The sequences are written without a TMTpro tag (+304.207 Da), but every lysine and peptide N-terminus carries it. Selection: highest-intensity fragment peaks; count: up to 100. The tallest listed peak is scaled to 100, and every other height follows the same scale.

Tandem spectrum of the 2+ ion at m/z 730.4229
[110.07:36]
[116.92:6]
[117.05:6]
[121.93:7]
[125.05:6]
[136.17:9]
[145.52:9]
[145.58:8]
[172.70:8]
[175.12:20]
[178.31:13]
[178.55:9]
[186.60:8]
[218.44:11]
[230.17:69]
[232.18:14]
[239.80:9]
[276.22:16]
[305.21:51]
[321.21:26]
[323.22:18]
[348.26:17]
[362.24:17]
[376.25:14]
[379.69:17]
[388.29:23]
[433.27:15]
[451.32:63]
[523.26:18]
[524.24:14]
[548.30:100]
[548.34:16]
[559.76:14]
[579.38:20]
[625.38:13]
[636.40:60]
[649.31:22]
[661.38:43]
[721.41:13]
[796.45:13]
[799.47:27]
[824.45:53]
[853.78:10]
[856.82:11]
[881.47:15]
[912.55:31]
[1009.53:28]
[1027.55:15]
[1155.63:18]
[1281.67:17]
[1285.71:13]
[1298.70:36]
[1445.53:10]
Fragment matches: {"305.21": "whole tag", "362.24": "b1", "433.27": "b2", "451.32": "y1", "548.30": "b3", "579.38": "y2", "636.40": "y3", "661.38": "b4", "721.41": "prec-H2O^2", "796.45": "a5", "799.47": "y4", "824.45": "b5", "881.47": "b6", "912.55": "y5", "1009.53": "b7"}
Candidate: GADLYGQK
Conf.: 0.99
Other candidates: nothing close
Intensity explained: 48%; Backbone bonds with an ion: 7 of 7; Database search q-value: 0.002; From protein: Glucose-fructose oxidoreductase domain-containing protein 2 (Gfod2, Q9CYH5)

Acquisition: The sample under study is from Mus musculus. The sample: strain: C57BL/6J; genotype: wild type; mixed in run: ages 6, 15, 24 and 30 months. Proteins were cut into peptides with trypsin. MS/MS acquired on Orbitrap Fusion Lumos.